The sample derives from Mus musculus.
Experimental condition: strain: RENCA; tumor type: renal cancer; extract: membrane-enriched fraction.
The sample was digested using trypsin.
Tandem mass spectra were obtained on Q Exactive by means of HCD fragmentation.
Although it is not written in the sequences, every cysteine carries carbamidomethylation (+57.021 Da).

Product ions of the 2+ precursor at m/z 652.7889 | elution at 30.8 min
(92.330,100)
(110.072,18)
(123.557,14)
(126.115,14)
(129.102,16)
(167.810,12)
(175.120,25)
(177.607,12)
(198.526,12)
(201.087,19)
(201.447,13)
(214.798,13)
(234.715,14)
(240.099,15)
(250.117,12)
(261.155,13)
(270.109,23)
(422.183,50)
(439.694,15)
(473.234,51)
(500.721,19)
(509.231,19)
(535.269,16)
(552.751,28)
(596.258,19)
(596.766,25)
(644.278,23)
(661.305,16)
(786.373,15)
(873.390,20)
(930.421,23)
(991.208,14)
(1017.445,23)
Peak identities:
175.12 y1 +R
422.18 y3 +CS
535.27 y4 +I
786.37 y6 +NH
873.39 y7 +S
930.42 y8 +G
1017.45 y9 +S
509.23 y9++
552.75 y10++ +S
596.26 y11++ +S
201.09 b2 +(+42.01)-AS
500.72 y9-NH3++
270.11 b3-H2O
644.28 precursor-NH3++
110.07 imm H
Leading candidate: (+42.01)-ASSSGSNHICSR (0.99)
Theoretical neutral mass: 1303.5575 Da; Error: +4.4 ppm; Cleavages seen: 9 of 11; Source protein: G-protein coupled receptor 39 (Gpr39, Q5U431); Protein's organism: Mus musculus; Observed mass: 1303.563 Da; Order not shown by the fragments: N7-H8, C10-S11